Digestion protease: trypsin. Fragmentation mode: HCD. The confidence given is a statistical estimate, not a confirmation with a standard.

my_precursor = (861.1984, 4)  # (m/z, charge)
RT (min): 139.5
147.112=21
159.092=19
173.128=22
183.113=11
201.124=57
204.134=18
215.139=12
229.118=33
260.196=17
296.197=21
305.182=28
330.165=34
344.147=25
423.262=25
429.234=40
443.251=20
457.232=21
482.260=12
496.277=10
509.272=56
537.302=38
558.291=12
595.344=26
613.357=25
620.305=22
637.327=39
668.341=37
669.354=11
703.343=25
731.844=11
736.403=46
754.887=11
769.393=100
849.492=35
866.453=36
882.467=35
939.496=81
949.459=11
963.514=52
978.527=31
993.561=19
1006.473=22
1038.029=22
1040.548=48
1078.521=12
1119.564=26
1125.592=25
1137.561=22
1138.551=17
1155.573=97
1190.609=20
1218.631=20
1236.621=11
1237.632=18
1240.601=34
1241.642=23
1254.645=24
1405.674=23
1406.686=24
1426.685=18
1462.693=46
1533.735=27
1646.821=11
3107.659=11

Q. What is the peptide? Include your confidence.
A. VTLDLAGPVENC[+57.0215]HVILVEDIVDTGLTMNYLK (confident, 99%)

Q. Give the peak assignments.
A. 147.112: y(1), 173.128: a(2), 183.113: b(2)-H2O, 201.124: b(2), 215.139: int. TL, 229.118: int. LD, 260.196: y(2), 296.197: b(3)-H2O, 330.165: int. TLD, 344.147: int. VED, 423.262: y(3), 429.234: b(4), 443.251: int. TLDL, 457.232: int. LVED, 537.302: y(4), 595.344: b(6)-H2O, 613.357: b(6), 668.341: y(5), 769.393: y(6), 866.453: b(16)^2+, 882.467: y(7), 939.496: y(8), 1038.029: b(19)^2+, 1040.548: y(9), 1137.561: y(10)-H2O, 1138.551: y(10)-NH3, 1155.573: y(10), 1236.621: y(11)-H2O, 1237.632: y(11)-NH3, 1254.645: y(11), 1406.686: b(13)

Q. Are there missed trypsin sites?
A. No missed cleavages.

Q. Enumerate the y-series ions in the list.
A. y1, y2, y3, y4, y5, y6, y7, y8, y9, y10 and y11.